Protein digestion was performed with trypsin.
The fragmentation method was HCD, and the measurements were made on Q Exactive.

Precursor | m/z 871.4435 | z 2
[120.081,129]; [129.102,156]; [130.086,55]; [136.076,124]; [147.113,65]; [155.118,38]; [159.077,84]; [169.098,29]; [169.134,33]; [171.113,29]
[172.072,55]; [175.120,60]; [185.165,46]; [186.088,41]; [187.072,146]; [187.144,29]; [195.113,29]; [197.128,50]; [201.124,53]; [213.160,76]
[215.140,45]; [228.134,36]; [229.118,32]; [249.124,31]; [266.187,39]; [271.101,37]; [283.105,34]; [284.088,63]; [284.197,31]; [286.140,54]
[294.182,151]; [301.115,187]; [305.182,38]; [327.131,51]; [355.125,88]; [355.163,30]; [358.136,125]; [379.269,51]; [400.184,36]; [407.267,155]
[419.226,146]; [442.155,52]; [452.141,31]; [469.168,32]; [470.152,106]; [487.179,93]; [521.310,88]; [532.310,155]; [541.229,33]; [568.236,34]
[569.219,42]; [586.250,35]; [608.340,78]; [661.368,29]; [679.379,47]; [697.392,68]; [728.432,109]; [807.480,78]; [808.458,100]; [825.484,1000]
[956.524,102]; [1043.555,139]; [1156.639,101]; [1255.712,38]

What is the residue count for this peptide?
Length: 17 residues.

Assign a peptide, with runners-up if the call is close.
DANGEVLSMPPVINSAK
Match probability: 99%

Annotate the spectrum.
147.113 y1; 305.182 y3; 419.226 y4; 532.310 y5; 728.432 y7; 825.484 y8; 956.524 y9; 1043.555 y10; 1156.639 y11; 1255.712 y12; 187.072 b2; 301.115 b3; 358.136 b4; 487.179 b5; 586.250 b6; 129.102 y1-H2O; 130.086 y1-NH3; 201.124 y2-NH3; 807.480 y8-H2O; 808.458 y8-NH3; 283.105 b3-H2O; 284.088 b3-NH3; 469.168 b5-H2O; 470.152 b5-NH3; 568.236 b6-H2O; 569.219 b6-NH3; 159.077 a2; 169.134 int(PV-CO); 172.072 int(NG); 185.165 int(VL-CO); 186.088 int(AN); 195.113 int(PP); 197.128 int(PV); 213.160 int(VL); 228.134 int(IN); 229.118 int(EV); 286.140 int(GEV); 294.182 int(PPV); 400.184 int(NGEV); 407.267 int(PPVI); 521.310 int(PPVIN); 608.340 int(PPVINS)